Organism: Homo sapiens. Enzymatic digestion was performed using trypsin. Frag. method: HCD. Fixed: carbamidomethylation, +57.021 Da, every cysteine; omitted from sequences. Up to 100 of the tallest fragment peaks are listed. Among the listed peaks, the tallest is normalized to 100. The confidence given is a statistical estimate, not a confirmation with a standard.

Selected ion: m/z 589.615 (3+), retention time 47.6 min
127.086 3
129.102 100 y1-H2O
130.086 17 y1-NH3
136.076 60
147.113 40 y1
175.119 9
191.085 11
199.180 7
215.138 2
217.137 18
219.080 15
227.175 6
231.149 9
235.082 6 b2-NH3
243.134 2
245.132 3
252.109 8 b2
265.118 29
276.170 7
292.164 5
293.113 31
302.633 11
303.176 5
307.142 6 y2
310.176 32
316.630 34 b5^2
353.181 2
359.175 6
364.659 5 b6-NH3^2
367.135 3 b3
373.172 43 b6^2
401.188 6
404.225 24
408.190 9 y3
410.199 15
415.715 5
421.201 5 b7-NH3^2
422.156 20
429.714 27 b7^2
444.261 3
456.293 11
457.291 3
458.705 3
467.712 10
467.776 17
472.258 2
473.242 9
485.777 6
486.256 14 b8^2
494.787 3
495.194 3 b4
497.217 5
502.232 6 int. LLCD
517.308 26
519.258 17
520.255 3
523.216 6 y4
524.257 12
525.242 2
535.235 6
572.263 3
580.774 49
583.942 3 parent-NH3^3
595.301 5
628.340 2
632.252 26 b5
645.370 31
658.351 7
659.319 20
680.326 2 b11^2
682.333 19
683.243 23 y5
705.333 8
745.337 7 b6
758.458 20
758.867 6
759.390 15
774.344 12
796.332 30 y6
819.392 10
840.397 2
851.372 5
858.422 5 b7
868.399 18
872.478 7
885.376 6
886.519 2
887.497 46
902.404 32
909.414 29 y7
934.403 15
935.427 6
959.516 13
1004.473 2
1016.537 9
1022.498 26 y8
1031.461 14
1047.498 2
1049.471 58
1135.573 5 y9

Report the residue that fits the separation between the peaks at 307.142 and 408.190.
The residue mass of threonine (T) is 101.048, which matches the gap of 101.048.

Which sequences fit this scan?
#1 NHDQHLLLLCDTCK, secure

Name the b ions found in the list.
b2, b3, b4, b5, b6, b7, b8 and b11.

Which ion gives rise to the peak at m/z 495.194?
The peak at m/z 495.194 is the ion b4, which here means the first 4 residues (NHDQ), charge 1+.

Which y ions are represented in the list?
y1, y2, y3, y4, y5, y6, y7, y8 and y9.